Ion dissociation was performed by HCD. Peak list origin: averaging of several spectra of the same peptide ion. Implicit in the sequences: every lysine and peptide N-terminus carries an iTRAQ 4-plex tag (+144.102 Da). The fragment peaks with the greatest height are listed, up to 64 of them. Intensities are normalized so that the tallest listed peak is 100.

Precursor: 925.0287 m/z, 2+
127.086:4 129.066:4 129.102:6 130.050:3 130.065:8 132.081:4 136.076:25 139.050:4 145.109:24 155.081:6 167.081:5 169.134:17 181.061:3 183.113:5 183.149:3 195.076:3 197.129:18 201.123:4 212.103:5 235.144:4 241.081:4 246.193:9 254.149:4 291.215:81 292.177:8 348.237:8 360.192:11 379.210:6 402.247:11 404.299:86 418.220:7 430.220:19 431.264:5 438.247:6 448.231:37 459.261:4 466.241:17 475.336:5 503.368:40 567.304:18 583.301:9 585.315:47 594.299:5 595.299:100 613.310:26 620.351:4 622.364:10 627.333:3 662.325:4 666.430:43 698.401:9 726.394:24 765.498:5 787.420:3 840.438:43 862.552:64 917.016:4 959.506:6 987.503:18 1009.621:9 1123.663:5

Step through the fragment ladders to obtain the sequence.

From precursor m/z 925.0287 and charge 2+, the neutral mass comes to 1848.043 Da.

With water plus a proton (19.018) as the starting point, the y ladder from the C-terminus reads:
y1 291.215: +272.197 = K(+144.10)
y2 404.299: +113.084 = L/I
y3 503.368: +99.069 = V
y4 666.430: +163.062 = Y
y5 765.498: +99.068 = V
y6 862.552: +97.054 = P
y7 1009.621: +147.069 = F
y8 1123.663: +114.042 = N
From the final y ion to the whole peptide (MH+): 725.39 = unidentified residues

b ladder (N-terminus first), start = proton (1.007):
b1 292.177: +291.170 = F with the terminal +144.10
b2 379.210: +87.033 = S
b3 466.241: +87.031 = S
b4 613.310: +147.069 = F
b5 726.394: +113.084 = L/I
b6 840.438: +114.044 = N
b7 987.503: +147.065 = F

The match is the peptide FSSFINFPVYVLK. Its calculated mass is 1848.043 Da. The mass differences alone cannot distinguish L from I.

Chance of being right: 99%
Matched peaks: 136.08: Imm-Y, 145.11: cleaved tag, 169.13: int PV-CO, 197.13: int PV, 291.22: y1, 292.18: b1, 360.19: int PVY, 379.21: b2, 404.30: y2, 438.25: a3, 448.23: b3-H2O, 459.26: int PVYV, 466.24: b3, 503.37: y3, 585.32: a4, 595.30: b4-H2O, 613.31: b4, 666.43: y4, 698.40: a5, 726.39: b5, 765.50: y5, 840.44: b6, 862.55: y6, 959.51: a7, 987.50: b7, 1009.62: y7, 1123.66: y8